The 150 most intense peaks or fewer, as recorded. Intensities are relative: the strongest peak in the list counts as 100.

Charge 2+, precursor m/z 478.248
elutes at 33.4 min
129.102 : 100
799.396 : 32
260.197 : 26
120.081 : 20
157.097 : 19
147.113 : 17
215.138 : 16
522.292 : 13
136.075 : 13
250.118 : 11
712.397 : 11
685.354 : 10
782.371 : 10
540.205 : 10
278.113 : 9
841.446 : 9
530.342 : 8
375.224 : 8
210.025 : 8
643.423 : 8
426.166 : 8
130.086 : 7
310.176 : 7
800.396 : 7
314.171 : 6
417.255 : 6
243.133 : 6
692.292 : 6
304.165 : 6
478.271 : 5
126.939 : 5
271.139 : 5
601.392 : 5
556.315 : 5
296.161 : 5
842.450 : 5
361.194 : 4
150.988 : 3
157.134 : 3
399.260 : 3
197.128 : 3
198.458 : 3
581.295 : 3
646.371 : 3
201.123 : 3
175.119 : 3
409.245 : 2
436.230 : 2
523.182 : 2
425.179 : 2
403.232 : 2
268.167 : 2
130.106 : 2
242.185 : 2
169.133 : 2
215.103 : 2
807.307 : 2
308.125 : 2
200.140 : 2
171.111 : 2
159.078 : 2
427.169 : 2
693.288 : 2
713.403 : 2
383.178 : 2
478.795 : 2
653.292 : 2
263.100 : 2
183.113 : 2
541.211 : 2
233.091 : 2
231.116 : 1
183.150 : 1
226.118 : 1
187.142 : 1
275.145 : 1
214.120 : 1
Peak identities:
120.081: immonium F
129.102: a(2)
130.086: y(1)-NH3
130.106: a(2) 13C
136.075: immonium Y
147.113: y(1)
157.097: b(2)
214.120: internal VN
242.185: y(2)-H2O
250.118: internal NY-CO
260.197: y(2)
263.100: internal FD
271.139: b(3)
278.113: internal NY
375.224: y(3)
425.179: internal NYF
426.166: internal YFD
427.169: internal YFD 13C
522.292: y(4)
540.205: internal NYFD
541.211: internal NYFD 13C
685.354: y(5)
782.371: y(6)-NH3
799.396: y(6)
800.396: y(6) 13C
Candidates:
  GVNYFDIK	secure, 99%
Modifications: none | Chemical formula: C45H66N10O13 | Bond coverage: 6 of 7 | Taxon: Stylophora pistillata | Neutral mass: 954.481 Da | Termini: one end was not made by the enzyme

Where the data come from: Protein digestion was performed with trypsin. For these spectra the fragmentation method was HCD.